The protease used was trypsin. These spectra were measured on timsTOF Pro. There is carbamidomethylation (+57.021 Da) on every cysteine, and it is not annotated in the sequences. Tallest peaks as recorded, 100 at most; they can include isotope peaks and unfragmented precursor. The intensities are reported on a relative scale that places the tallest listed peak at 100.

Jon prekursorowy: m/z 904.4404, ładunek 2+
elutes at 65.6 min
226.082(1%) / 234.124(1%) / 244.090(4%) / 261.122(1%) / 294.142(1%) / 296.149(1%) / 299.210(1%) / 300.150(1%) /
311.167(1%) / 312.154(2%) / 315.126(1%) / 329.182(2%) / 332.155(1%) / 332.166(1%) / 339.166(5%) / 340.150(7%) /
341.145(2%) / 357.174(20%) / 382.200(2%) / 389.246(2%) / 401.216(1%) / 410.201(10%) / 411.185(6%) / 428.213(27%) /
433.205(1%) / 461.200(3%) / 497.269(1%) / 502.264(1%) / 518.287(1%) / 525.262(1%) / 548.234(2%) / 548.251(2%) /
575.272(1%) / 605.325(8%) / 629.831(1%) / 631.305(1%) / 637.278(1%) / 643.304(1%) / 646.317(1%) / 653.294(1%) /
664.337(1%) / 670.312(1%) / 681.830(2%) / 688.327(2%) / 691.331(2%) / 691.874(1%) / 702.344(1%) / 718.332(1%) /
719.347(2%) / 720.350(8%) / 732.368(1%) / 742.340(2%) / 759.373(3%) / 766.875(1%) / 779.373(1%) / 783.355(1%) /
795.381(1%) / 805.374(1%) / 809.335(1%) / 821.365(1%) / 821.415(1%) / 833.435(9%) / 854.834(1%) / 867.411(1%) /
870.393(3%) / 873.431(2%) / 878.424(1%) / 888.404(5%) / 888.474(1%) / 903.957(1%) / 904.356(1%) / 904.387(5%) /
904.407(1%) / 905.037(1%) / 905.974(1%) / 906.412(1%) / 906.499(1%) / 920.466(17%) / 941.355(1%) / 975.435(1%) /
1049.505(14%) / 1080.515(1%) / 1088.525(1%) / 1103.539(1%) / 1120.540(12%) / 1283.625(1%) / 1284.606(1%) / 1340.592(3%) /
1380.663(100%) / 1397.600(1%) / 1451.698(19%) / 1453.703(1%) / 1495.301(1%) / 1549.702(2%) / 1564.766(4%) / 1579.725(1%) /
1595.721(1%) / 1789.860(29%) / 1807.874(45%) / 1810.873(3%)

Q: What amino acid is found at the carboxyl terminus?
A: R, arginine.

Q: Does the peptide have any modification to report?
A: The answer is no.

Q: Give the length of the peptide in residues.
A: Its length is 16 residues.

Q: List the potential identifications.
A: QDLAPYAESLDSETLR (confidence 99%)

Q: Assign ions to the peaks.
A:
226.082: b2-H2O
244.090: b2
261.122: PY internal
329.182: a3
339.166: b3-H2O
340.150: b3-NH3
357.174: b3
389.246: y3
410.201: b4-H2O
411.185: b4-NH3
428.213: b4
461.200: PYAE internal
497.269: a5
518.287: y4
525.262: b5
548.234: PYAES internal
605.325: y5
670.312: b6-H2O
681.830: y12-H2O²⁺
688.327: b6
702.344: y6-H2O
720.350: y6
742.340: b7-NH3
759.373: b7
833.435: y7
870.393: b8-H2O
888.404: b8
920.466: y8
975.435: b9
1049.505: y9
1088.525: b10
1120.540: y10
1283.625: y11
1380.663: y12
1451.698: y13
1564.766: y14